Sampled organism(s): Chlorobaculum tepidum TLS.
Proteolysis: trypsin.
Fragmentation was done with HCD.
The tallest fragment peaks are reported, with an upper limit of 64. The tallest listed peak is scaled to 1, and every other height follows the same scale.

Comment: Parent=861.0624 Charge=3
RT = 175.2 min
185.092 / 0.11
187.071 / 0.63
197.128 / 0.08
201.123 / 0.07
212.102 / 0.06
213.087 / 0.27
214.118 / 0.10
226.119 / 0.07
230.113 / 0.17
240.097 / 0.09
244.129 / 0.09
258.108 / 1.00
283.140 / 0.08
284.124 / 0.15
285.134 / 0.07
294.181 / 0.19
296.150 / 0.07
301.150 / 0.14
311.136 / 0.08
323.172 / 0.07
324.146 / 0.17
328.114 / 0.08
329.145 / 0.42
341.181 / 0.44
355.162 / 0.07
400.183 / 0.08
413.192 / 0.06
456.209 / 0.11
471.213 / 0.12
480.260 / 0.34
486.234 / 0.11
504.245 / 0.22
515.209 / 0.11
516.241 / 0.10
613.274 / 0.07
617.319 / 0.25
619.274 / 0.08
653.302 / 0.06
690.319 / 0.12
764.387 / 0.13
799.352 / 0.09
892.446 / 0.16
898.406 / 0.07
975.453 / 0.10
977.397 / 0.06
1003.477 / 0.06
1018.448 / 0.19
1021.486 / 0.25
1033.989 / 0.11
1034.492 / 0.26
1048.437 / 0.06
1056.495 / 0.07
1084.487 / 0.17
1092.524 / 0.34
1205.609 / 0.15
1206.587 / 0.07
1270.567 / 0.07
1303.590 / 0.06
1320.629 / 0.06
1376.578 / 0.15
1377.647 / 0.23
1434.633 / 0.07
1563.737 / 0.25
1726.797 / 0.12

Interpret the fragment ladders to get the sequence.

Precursor neutral mass is 2580.165 Da (m/z 861.0624, charge state 3+).

Start at 19.018 (water plus a proton) and follow the y series from the C-terminus:
y2 294.181: +275.163 = a gap that fits F + K (order open)
y3 480.260: +186.079 = W
y4 617.319: +137.059 = H
y5 764.387: +147.068 = F
y6 892.446: +128.059 = Q
y7 1021.486: +129.040 = E
y8 1092.524: +71.038 = A
y9 1205.609: +113.085 = L/I
y10 1320.629: +115.020 = D
y11 1377.647: +57.018 = G
y12 1563.737: +186.090 = W
y13 1726.797: +163.060 = Y
Interval from the last y ion to the full peptide (MH+): 854.38 = a stretch that the mass alone does not identify

b ions, from the N-terminus, starting at a proton (1.007):
b? 187.071: +186.064 = a gap that fits W, or A + D, or E + G (order open)
b? 258.108: +71.037 = A
b? 329.145: +71.037 = A
b? 400.183: +71.038 = A
b? 515.209: +115.026 = D
b? 1018.448: +503.239 = a stretch that the mass alone does not identify
b? 1376.578: +358.130 = a stretch that the mass alone does not identify

The complement of y 1726.797 lies 340.17 from b 515.209: a stretch that the mass alone does not identify

Putting the steps together: (186.064 Da)AAAD(340.17 Da)YWGDLAEQFHW(275.163 Da). This is not a full sequence. Leu and Ile weigh the same, so both are written L.

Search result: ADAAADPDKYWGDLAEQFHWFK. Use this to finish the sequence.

AD accounts for the 186.064 gap (calc. 186.064).
PDK accounts for the 340.17 gap (calc. 340.175).
FK accounts for the 275.163 gap (calc. 275.163).
Peptide mass: 2580.171 Da (calculated).

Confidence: 99%
Ions assigned:
mz,ion
185.092,int(DP-CO)
187.071,b2
213.087,int(DP)
214.118,int(AAA)
230.113,a3
240.097,b3-H2O
244.129,int(DK)
258.108,b3
284.124,int(ADP)
285.134,int(FH)
294.181,y2
296.150,int(HW-CO)
301.150,a4
311.136,b4-H2O
324.146,int(HW)
328.114,int(DPD)
329.145,b4
341.181,int(PDK)
355.162,int(AADP)
400.183,b5
413.192,int(QFH)
456.209,int(DPDK)
471.213,int(FHW)
480.260,y3
504.245,int(PDKY)
515.209,b6
617.319,y4
764.387,y5
892.446,y6
1003.477,y7-H2O
1018.448,b10
1021.486,y7
1033.989,y16^2
1034.492,y16^2 M+1
1092.524,y8
1205.609,y9
1320.629,y10
1376.578,b13
1377.647,y11
1563.737,y12
1726.797,y13